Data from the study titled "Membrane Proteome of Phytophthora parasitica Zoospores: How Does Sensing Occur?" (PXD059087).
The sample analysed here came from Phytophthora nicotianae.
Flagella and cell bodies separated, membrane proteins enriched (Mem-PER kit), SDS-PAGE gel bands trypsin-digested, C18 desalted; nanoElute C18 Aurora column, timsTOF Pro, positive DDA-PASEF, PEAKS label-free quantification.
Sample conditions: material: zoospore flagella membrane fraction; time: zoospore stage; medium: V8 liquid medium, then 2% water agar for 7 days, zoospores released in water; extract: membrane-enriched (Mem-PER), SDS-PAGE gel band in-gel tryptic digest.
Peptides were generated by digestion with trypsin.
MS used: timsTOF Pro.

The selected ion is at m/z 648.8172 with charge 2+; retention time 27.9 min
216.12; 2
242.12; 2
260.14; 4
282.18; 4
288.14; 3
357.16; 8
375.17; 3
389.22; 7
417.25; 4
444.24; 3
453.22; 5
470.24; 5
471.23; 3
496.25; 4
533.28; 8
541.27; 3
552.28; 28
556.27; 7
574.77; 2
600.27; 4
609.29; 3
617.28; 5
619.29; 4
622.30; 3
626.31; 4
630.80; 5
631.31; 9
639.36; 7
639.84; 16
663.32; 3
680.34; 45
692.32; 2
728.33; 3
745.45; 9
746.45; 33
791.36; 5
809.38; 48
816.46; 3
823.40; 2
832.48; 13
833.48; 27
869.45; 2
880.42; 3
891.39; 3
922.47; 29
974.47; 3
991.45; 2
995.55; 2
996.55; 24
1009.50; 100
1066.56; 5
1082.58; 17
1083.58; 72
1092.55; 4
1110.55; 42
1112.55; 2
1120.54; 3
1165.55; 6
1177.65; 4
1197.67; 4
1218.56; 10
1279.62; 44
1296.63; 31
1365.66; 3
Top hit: WTSLEQYVDR (high, 99%)
Mods: none
Elemental formula: C58H85N15O19
Intensity explained: 48%
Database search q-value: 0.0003
Observed mass: 1295.620 Da
Stretches of unproven order: V8-R10
Explained peaks: 288.14 b2+; 357.16 b3-H2O+; 375.17 b3+; 389.22 y3+; 453.22 y7-NH3++; 470.24 b4-H2O+; 496.25 y8-H2O++; 552.28 y4+; 663.32 y5-NH3+; 680.34 y5+; 728.33 b6-NH3+; 809.38 y6+; 891.39 b7-NH3+; 922.47 y7+; 1009.50 y8+; 1092.55 y9-H2O+; 1110.55 y9+; 1296.63 precursor+
Further peaks fit a co-eluting peptide: VLSYSPSTLSLK [z=2] - 745.45 y7+; 832.48 y8+; 995.55 y9+; 1082.58 y10+